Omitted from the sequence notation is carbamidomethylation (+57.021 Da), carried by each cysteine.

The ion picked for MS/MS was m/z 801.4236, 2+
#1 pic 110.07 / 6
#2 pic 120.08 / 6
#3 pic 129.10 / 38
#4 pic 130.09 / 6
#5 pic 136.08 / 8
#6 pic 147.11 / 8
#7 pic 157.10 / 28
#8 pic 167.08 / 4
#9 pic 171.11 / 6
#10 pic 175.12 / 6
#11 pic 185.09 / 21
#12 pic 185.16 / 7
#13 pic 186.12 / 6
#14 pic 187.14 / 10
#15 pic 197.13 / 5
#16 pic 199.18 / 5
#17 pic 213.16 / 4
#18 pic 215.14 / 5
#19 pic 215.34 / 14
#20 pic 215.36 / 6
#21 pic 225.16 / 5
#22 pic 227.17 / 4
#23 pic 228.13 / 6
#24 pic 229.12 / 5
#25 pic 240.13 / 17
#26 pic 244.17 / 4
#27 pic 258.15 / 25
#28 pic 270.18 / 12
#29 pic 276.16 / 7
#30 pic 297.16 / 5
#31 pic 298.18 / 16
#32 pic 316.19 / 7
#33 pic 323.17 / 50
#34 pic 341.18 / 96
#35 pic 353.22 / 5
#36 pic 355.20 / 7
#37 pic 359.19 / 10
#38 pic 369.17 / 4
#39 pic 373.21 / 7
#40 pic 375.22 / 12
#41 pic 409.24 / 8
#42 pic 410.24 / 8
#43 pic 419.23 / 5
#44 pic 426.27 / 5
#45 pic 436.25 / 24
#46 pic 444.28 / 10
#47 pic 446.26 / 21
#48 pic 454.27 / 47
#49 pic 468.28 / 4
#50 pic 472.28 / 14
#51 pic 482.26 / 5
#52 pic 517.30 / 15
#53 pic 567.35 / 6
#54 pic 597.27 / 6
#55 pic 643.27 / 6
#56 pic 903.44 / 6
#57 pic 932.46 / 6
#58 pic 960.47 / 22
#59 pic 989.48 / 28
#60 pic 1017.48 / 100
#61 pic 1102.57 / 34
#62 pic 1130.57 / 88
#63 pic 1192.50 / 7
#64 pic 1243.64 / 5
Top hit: GVTTIIGGGDS[Formyl]VAAVEK
Probability correct: 85%
Competing matches: n/a
Theoretical neutral mass: 1600.8308 Da | Bond coverage: 12 of 16 | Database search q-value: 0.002 | Precursor neutral mass: 1600.833 Da
Marked peaks:
a2 129.10
y1-NH3 130.09
y1 147.11
b2 157.10
int IG 171.11
int TI-CO 187.14
int TI-H2O 197.13
int II-CO 199.18
int TI 215.14
int II 227.17
int IGG 228.13
int VE 229.12
b3-H2O 240.13
b3 258.15
y2 276.16
int TTI-H2O 298.18
int TTI 316.19
b4-H2O 341.18
b4 359.19
y3 375.22
a5 444.28
y4 446.26
b5-H2O 454.27
b5 472.28
y5 517.30
b6-H2O 567.35
y9 903.44
y10 960.47
y11 1017.48
y12 1130.57
y13 1243.64

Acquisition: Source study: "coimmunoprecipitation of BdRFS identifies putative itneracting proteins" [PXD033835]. The sample is from Brachypodium distachyon. Co-IP eluates run briefly on 12.5% SDS-PAGE, excised as single band, reduced, alkylated, in-gel trypsin digested; nanoLC on C18 PepMap 25 cm, 30 min gradient; Q Exactive HF-X top-15 DDA with HCD. Conditions of this sample: material: leaf; health: healthy; extract: co-immunoprecipitation eluate, in-gel trypsin digest. The protein sample was treated with trypsin for digestion. Fragment m/z values are singly charged equivalents where a charge could be assigned, and as recorded otherwise.